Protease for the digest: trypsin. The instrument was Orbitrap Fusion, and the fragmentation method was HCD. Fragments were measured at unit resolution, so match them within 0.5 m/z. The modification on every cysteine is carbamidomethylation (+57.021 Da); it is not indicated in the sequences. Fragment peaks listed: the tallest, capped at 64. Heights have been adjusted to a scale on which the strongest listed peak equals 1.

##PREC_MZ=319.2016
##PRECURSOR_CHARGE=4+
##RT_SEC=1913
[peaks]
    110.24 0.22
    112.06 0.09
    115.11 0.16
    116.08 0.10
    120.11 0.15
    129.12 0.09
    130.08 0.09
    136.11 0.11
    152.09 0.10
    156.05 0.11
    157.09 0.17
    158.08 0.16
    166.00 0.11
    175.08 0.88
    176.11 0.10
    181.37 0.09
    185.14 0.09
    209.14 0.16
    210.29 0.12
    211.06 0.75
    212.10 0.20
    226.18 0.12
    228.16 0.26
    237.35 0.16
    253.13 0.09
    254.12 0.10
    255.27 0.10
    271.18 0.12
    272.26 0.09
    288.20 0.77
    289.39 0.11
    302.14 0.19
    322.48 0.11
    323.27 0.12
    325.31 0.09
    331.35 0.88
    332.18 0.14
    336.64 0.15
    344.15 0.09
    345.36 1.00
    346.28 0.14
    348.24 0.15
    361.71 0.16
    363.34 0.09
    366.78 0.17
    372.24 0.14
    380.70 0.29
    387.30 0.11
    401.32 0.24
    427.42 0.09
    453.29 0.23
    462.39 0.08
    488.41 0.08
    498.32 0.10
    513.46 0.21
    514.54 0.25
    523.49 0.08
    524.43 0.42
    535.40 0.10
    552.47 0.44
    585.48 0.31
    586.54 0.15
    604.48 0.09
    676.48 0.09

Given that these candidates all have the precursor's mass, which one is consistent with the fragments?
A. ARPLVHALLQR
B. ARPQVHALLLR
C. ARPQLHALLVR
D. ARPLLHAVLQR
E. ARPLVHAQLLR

Candidate B. Count the b and y ions that match: 7 for A, 15 for B, 8 for C, 10 for D and 7 for E.

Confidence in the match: 99%
Fragment matches: 345.36 = b6^2, 175.08 = y1, 288.20 = y2, 552.47 = b5, 585.48 = y5, 380.70 = b7^2, 228.16 = b2, 401.32 = y3, 453.29 = b4, 110.24 = imm H, 157.09 = y1-H2O, 586.54 = y5 M+1, 271.18 = y2-NH3, 325.31 = b3